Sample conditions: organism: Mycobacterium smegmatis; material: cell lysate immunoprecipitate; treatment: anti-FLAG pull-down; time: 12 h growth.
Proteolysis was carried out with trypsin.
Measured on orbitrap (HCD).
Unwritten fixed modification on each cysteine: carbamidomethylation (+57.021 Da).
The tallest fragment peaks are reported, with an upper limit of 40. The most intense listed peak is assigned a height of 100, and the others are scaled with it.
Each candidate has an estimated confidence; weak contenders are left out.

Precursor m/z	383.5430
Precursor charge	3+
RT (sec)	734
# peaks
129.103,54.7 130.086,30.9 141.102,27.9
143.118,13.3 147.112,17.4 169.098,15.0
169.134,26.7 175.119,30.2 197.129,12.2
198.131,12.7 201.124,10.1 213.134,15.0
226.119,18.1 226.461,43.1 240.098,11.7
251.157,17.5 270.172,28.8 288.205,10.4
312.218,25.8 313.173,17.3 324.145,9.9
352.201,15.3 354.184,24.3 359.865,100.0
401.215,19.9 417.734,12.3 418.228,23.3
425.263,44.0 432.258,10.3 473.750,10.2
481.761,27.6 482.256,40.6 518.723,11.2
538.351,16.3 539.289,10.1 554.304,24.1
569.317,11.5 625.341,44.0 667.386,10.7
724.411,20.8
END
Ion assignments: 175.119 y1 +R; 288.205 y2 +L; 425.263 y3 +H; 213.134 y3^2; 554.304 y4 +E; 625.341 y5 +A; 313.173 y5^2; 724.411 y6 +V; 539.289 y9^2 +PQQ; 359.865 y9^3; 169.098 b2 +AP; 417.734 y7-18^2; 418.228 y7-17^2; 481.761 y8-18^2; 482.256 y8-17^2; 141.102 a2
Matches:
1. APQQVAEHLR (0.99)
Modified residues: none | Precursor error: -2.3 ppm | Share of listed intensity explained: 50% | Bond coverage: 8 of 9 | Measured neutral mass: 1147.607 Da | Order not shown by the fragments: none